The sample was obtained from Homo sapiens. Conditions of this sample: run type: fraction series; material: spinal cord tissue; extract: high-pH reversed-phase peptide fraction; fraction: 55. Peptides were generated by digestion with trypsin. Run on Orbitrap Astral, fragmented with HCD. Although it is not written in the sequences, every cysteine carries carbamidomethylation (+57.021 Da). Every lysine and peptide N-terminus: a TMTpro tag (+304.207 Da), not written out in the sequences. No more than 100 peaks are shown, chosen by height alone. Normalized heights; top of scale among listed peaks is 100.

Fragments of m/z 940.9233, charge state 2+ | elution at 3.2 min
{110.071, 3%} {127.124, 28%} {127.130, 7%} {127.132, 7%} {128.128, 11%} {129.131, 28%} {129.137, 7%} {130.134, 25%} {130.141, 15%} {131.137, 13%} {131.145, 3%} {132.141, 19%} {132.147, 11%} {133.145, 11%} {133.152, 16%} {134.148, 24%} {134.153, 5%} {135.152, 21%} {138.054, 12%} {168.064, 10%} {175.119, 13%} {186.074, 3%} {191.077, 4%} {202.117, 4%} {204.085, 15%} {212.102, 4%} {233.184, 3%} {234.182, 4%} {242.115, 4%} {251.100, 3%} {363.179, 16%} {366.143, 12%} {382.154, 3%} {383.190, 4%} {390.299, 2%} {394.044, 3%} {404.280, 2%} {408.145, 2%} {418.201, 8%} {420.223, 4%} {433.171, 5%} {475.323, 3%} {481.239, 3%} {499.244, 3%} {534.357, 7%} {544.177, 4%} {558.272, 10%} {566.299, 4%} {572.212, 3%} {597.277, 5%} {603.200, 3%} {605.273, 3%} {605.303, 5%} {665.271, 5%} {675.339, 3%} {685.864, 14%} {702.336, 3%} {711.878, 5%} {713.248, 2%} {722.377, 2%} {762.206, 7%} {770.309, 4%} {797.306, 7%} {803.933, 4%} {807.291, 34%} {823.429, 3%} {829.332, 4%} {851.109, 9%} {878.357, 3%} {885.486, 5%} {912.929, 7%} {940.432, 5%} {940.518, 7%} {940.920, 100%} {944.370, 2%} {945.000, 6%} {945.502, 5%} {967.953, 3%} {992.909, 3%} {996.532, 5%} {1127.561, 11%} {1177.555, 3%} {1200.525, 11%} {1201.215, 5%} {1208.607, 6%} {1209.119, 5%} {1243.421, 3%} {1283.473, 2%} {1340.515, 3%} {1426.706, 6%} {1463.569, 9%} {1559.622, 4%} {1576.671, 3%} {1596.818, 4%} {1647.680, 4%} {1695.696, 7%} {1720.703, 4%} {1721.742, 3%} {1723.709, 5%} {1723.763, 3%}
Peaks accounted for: tag reporter at 127.124; tag reporter at 127.130; tag reporter at 127.132; tag reporter at 128.128; tag reporter at 129.131; tag reporter at 129.137; tag reporter at 130.134; tag reporter at 130.141; tag reporter at 131.137; tag reporter at 131.145; tag reporter at 132.141; tag reporter at 132.147; tag reporter at 133.145; tag reporter at 133.152; tag reporter at 134.148; tag reporter at 134.153; tag reporter at 135.152; y1 at 175.119; y3 at 363.179; a1 at 390.299; b2 at 475.323; a3 at 534.357; b4 at 722.377; y6 at 770.309; b5 at 823.429; prec^2 at 940.920; y8 at 944.370; y13 at 1463.569
Suggested sequence: IGSCTNSSYEDMGR
Match probability: 90%
Molecular formula: C69[13C]7H122N20[15N]2O29S2; Precursor error: -2.4 ppm; Explained intensity: 51%; Cleavages seen: 8 of 13; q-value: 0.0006; Termini: one end was not made by the enzyme; Order taken from the database: S3-C4, Y9-D11, M12-G13